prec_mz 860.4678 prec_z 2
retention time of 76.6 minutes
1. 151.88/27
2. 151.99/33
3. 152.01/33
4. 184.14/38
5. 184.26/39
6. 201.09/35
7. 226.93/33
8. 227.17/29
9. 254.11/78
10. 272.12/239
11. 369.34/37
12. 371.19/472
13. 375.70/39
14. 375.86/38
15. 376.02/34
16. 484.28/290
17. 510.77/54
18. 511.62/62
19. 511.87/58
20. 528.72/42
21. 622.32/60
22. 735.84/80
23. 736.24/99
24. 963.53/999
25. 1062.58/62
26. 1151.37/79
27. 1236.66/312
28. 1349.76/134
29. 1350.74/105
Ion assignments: {"201.09": "b2", "254.11": "b3-H2O", "272.12": "b3", "371.19": "b4", "484.28": "b5", "963.53": "y9", "1062.58": "y10", "1236.66": "y12", "1349.76": "y13"}
Assignment: (ac)-ASAVLSSVPTTASRFAL, probability 0.90
Formula: C76H126N20O25; Theoretical neutral mass: 1718.9203 Da; Share of listed intensity explained: 72%; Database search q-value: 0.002; Organism: Homo sapiens; Order taken from the database: A1-S2, P9-L17

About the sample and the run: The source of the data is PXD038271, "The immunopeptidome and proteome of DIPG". The sample was prepared from Homo sapiens. No digest: the peptides were measured without adding a protease.